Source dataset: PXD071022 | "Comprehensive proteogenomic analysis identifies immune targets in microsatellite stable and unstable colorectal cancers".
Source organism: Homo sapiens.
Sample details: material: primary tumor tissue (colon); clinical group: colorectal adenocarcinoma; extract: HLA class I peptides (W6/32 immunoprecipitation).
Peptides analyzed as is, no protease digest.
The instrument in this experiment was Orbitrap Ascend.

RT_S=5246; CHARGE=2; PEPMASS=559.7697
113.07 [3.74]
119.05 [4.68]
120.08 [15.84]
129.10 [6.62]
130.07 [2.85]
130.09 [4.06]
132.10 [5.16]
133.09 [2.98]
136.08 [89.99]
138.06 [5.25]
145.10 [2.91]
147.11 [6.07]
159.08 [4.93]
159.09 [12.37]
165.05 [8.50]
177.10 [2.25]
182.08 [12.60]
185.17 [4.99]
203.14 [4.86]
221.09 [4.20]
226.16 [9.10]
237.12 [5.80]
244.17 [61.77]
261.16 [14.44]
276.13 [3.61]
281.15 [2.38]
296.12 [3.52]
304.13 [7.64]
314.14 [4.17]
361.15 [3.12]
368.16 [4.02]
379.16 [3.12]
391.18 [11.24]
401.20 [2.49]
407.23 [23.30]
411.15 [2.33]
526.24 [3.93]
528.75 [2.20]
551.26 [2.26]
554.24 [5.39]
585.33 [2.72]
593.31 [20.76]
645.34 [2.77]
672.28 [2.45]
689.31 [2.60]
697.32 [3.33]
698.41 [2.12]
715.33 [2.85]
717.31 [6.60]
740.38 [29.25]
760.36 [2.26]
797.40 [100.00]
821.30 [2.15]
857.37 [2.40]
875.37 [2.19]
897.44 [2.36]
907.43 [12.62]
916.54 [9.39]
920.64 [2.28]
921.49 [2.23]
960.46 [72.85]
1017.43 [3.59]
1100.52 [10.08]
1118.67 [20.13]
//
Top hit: GTYGFWYPK
Estimated probability: 99%
Not ruled out: none
Mods: none | Formula: C57H71N11O13 | Calculated monoisotopic mass: 1117.5233 Da | Precursor error: +1.4 ppm | Explained intensity: 71% | Bond coverage: 7 of 8 | Source protein: Acyl-coenzyme A diphosphatase FITM2 (FITM2, Q8N6M3) | Location: 232-240 | Protein's organism: Homo sapiens | Precursor neutral mass: 1117.525 Da | Order taken from the database: G1-T2
Identified fragments: Imm-F (120.08), y1-18 (129.10), y1-17 (130.09), Imm-Y (136.08), y1 (147.11), b2 (159.08), Imm-W (159.09), int(YG) (221.09), y2-18 (226.16), y2 (244.17), b3-18 (304.13), b4-18 (361.15), int(YGF) (368.16), b4 (379.16), int(GFW) (391.18), y3 (407.23), int(YGFW) (554.24), y4 (593.31), y5 (740.38), y6 (797.40), b7-18 (857.37), b7 (875.37), y7 (960.46)